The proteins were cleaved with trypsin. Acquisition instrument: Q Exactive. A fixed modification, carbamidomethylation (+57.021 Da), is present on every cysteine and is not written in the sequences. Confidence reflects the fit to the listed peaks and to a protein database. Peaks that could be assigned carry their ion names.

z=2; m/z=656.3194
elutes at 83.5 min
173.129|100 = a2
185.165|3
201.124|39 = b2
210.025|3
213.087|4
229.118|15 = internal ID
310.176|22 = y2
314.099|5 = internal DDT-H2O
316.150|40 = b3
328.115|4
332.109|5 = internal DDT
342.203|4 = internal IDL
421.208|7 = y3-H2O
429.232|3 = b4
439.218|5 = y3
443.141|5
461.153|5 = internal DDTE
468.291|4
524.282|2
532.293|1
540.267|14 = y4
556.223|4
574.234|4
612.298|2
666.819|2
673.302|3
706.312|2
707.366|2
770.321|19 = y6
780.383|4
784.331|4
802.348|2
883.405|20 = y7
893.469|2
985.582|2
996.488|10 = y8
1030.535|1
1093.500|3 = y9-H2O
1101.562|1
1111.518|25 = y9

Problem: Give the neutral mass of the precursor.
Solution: The value is 1310.624 Da, the product of (m/z − 1.00728) and 2.

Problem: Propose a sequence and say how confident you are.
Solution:
  SIDLLDDTEYK | 99%